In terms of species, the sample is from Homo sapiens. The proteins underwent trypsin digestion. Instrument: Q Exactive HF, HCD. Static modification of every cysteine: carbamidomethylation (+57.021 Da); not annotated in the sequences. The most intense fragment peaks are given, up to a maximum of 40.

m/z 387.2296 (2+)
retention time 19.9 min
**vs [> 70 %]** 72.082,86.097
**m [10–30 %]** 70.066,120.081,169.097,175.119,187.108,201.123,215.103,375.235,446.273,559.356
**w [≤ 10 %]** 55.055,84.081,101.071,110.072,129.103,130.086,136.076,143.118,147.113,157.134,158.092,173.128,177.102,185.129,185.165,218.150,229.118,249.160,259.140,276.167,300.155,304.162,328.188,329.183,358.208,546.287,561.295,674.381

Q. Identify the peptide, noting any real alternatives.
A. VDLAVTR
Reliability: 99%

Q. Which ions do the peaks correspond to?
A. imm(V) (72.082), imm(L/I) (86.097), y4 (446.273), y5 (559.356), y1 (175.119), a2 (187.108), b2 (215.103), y3 (375.235), internal VT (201.123), y6 (674.381), y2-NH3 (259.140), internal LA-CO (157.134), internal LA (185.129), y1-NH3 (158.092), internal DLA (300.155), y2 (276.167), internal DL (229.118), y3-NH3 (358.208), internal VT-CO (173.128), b3 (328.188), y6-NH3^2+ (329.183)

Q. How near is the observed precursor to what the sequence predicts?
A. Using the theoretical m/z of 387.2294, one obtains an error of +0.4 ppm.

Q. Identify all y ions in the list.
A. y1, y2, y3, y4, y5 and y6.